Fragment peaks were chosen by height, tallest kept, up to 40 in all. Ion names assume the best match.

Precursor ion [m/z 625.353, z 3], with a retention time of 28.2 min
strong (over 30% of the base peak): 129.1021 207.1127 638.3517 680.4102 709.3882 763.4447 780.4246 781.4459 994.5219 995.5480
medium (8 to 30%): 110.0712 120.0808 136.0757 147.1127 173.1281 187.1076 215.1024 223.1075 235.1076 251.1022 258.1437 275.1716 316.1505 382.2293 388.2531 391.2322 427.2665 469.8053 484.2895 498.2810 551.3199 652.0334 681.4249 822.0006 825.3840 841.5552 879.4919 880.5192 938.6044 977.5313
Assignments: y1-H2O (129.1021), Imm-Y (136.0757), y1 (147.1127), VD-CO internal (187.1076), VD internal (215.1024), SY-CO internal (223.1075), SY internal (251.1022), y2-NH3 (258.1437), y2 (275.1716), TVD internal (316.1505), b8-H2O++ (382.2293), y3 (388.2531), b8++ (391.2322), b4 (427.2665), b5 (484.2895), b10++ (498.2810), y4 (551.3199), y5 (638.3517), b7 (680.4102), y6 (709.3882), b8-H2O (763.4447), y7 (780.4246), y8 (879.4919), b9 (880.5192), y9 (994.5219), b10 (995.5480)
Top hit: KAVQGPVTVDVAASYLQK [almost certain, 99%]
Mods: none
Monoisotopic mass: 1873.0309 Da
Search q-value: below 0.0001
Order not shown by the fragments: K1-Q4, P6-V7

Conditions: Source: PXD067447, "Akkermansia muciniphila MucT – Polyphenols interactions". Origin (species): Akkermansia muciniphila ATCC BAA-835. Proteins were subjected to digestion with trypsin. Instrument: Orbitrap Exploris 480; fragmentation: HCD.